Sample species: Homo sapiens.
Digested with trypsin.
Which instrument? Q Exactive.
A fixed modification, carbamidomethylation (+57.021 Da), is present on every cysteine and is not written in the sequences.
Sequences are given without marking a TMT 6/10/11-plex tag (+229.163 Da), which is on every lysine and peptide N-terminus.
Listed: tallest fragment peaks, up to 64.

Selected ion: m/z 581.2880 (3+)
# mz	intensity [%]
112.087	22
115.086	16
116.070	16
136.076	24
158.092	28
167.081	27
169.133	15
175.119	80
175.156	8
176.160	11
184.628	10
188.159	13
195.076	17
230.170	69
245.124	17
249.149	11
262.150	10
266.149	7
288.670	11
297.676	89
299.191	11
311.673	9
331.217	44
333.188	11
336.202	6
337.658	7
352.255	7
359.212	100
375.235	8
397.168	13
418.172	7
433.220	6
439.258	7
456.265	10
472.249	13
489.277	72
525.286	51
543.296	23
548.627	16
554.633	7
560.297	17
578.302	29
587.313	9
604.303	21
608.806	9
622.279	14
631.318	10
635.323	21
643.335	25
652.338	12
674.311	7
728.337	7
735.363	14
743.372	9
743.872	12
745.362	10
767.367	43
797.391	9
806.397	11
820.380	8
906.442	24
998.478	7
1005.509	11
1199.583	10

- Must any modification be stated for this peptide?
  Yes, report phosphorylation on S3.

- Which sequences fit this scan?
    EPS[Phospho]PVRYDNLSR	0.99

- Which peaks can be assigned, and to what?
  112.087 is immonium R-NH3 | 136.076 is immonium Y | 158.092 is y1-NH3 | 175.119 is y1 | 230.170 is intact tag | 245.124 is y2-NH3 | 262.150 is y2 | 331.217 is a1 | 359.212 is b1 | 375.235 is y3 | 439.258 is b6-H3PO4++ | 456.265 is b2 | 472.249 is y4-NH3 | 489.277 is y4 | 525.286 is b3-H3PO4 | 548.627 is p-H3PO4+++ | 560.297 is y9++ | 578.302 is b8-H3PO4++ | 604.303 is y5 | 631.318 is internal-PVRYD | 635.323 is b9-H3PO4++ | 643.335 is y11-H3PO4++ | 745.362 is internal-PVRYDN | 767.367 is y6 | 906.442 is y7-NH3 | 1005.509 is y8-NH3

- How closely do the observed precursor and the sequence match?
  Against the calculated m/z of 581.2872, the error is +1.3 ppm.

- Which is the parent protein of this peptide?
  Palmitoyltransferase ZDHHC8 (ZDHHC8, Q9ULC8), residues 535 to 546; number of other genes with the same peptide: 1.

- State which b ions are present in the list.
  b1 and b2.